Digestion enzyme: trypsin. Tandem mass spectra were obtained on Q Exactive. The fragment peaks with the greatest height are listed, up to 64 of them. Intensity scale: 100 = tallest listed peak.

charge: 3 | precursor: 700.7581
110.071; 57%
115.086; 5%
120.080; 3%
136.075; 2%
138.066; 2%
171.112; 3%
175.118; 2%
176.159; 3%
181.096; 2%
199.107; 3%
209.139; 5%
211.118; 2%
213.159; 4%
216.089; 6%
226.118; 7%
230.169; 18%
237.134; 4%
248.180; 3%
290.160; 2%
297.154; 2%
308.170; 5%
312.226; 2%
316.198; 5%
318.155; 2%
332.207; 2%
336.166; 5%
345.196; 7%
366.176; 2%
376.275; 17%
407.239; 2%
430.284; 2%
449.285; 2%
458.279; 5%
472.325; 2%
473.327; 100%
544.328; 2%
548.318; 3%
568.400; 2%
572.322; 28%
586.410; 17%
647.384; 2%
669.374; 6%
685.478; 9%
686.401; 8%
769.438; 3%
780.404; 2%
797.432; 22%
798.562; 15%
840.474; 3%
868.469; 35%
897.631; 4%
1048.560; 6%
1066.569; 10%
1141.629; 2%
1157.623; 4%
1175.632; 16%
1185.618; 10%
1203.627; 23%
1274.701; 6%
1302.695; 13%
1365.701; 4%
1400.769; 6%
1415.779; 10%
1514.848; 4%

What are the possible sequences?
[+229.1629]-DINPQAPTHVLVIPK[+229.1629] [99%]

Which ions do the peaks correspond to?
y2 473.33
imm(H) 110.07
b6 868.47
b3 572.32
b9 1203.63
b5 797.43
tag ion 230.17
y1 376.28
y3 586.41
a9 1175.63
y5 798.56
b10 1302.70
b9-H2O 1185.62
b8 1066.57
b11 1415.78
y4 685.48
int PQ 226.12
b1 345.20
a10 1274.70
b4 669.37
b8-H2O 1048.56
int HV-CO 209.14
b2 458.28
int PTH 336.17
int HV 237.13
y6 897.63
int VL 213.16
b12 1514.85
a5 769.44
a6 840.47
int PTHVL 548.32
int PT 199.11
int PT-CO 171.11
b5-NH3 780.40
int VLV 312.23
a2 430.28
int PTH-H2O 318.16
int PQA 297.15
y3-H2O 568.40
int PTHVLV 647.38
int HVLV 449.29
int PT-H2O 181.10
a3 544.33

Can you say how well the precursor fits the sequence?
That is an error of +0.8 ppm, since the calculated m/z is 700.7576.

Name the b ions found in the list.
b1, b2, b3, b4, b5, b6, b8, b9, b10, b11 and b12.

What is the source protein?
HIT domain-containing protein (NEMVEDRAFT_v1g231092, A7SX81), residues 32 to 46.